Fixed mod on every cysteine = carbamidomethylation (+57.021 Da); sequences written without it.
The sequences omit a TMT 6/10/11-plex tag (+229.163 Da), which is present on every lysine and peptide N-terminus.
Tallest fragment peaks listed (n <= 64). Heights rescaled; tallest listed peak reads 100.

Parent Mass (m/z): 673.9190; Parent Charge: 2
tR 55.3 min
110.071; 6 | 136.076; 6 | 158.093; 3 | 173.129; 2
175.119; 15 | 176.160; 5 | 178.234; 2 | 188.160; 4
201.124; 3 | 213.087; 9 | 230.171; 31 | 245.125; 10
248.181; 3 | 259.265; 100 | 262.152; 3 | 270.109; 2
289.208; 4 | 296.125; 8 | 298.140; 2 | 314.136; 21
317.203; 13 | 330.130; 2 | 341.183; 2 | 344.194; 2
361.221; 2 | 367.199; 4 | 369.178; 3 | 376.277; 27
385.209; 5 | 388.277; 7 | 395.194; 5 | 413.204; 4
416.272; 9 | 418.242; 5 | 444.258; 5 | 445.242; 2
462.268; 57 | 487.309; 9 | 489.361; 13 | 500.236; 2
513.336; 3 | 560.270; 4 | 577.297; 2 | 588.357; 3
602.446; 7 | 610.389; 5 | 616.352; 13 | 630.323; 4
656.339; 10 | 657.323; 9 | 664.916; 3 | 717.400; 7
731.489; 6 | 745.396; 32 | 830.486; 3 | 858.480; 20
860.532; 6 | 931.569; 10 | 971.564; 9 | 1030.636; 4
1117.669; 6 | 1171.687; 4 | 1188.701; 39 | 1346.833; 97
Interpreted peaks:
parent	1346.83
b5	745.40
whole tag	230.17
y1	376.28
b6	858.48
b1	317.20
b4	616.35
y2	489.36
y6	931.57
b2	416.27
b7	971.56
b3	487.31
y3	602.45
a5	717.40
a2	388.28
y4	731.49
y5	860.53
y7	1030.64
a1	289.21
a6	830.49
a4	588.36
parent-H2O^2	664.92
int. AEE	330.13
Peptide: SVAEEIIK
Assignment confidence: very strong, 99%
Alternatives: none
Modifications: only the fixed ones
Molecular formula: C55[13C]8H109N11[15N]2O18
Calculated mass: 1345.8223 Da
Mass error: +0.9 ppm
Matched intensity: 46%
Bonds covered: 7 of 7
Source protein: Elongation factor G (fusA, P80868)
Position in protein: 680-687
Observed mass: 1345.823 Da
Stretches of unproven order: none

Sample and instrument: Species of origin: Bacillus subtilis PY79. Sample details: strain: PY79; material: mature spores; extract: high pH reversed-phase peptide fraction; fraction: 2. The sample was digested using trypsin. MS used: Orbitrap Fusion.